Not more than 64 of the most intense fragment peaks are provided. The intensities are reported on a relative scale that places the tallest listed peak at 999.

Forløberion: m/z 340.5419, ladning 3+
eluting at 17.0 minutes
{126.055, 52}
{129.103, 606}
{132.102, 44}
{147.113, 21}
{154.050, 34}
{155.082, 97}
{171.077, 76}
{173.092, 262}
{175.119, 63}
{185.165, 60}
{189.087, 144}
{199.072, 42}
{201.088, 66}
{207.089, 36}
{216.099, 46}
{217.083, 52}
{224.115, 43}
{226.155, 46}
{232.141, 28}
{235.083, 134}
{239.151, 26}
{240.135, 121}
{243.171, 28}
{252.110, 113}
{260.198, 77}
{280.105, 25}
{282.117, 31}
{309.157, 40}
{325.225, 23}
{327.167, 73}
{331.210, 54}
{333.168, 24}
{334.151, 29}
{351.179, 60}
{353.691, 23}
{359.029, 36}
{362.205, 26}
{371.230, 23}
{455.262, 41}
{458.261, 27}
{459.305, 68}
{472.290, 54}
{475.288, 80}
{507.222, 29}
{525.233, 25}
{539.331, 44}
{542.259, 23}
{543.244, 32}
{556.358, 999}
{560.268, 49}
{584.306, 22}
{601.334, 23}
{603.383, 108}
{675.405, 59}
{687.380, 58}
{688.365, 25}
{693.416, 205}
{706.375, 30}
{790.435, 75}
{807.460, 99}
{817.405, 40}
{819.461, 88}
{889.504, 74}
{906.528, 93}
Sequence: IVNHPKVGR
Chance of being right: 99%
Modifications: none | Precursor error: +0.3 ppm | Protein match: Double-stranded RNA-specific adenosine deaminase (ADAR, P55265) | Protein positions: 1100-1108 | Observed mass: 1018.604 Da | Order not fixed by the main ion series: none
Fragment assignments:
175.12: y1
185.17: a2
232.14: y2
325.23: int. PKV
331.21: y3
351.18: int. VNH
459.31: y4
539.33: y5-17
556.36: y5
693.42: y6
790.44: y7-17
807.46: y7
889.50: y8-17
906.53: y8

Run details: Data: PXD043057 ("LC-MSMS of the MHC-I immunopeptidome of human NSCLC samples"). The biological material was derived from Homo sapiens. The sample: material: lung tumor tissue; clinical group: non-small cell lung carcinoma; extract: MHC class I immunoprecipitation (W6/32), eluted peptides. These peptides were analyzed without prior protease digestion. Spectra were acquired on orbitrap.